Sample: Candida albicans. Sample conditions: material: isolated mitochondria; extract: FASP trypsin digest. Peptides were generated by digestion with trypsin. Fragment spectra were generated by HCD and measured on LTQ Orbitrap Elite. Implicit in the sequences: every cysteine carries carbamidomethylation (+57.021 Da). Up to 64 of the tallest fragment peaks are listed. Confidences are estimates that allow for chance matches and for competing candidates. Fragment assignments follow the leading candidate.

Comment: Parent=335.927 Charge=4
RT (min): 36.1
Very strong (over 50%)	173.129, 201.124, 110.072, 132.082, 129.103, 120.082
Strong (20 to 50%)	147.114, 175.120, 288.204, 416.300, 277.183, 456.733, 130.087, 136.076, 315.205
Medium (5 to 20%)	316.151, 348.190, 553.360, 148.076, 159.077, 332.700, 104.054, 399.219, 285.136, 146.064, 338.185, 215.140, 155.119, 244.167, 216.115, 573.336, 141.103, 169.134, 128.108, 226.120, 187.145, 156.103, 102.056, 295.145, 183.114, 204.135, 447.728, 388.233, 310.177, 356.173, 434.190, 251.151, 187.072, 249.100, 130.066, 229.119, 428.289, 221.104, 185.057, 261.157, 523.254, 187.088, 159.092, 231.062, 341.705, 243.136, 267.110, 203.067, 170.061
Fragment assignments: 102.06: immonium E, 110.07: immonium H, 173.13: a2+, 175.12: y1+, 183.11: b2-H2O+, 201.12: b2+, 203.07: int(DD-CO), 229.12: int(ID), 231.06: int(DD), 249.10: int(EH-H2O), 267.11: int(EH), 277.18: y4++, 288.20: y2+, 316.15: b3+, 332.70: y5-H2O++, 341.71: y5++, 399.22: y6++, 416.30: y3+, 447.73: y7-H2O++, 456.73: y7++, 553.36: y4+
Match: SIDIDDEHKLR
Match probability: 0.99
Chemical formula: C56H93N17O21
Calculated monoisotopic mass: 1339.6732 Da
Share of listed intensity explained: 46%
Backbone bonds with an ion: 9 of 10
Protein's organism: Candida albicans
Neutral mass: 1339.679 Da
Order taken from the database: S1-I2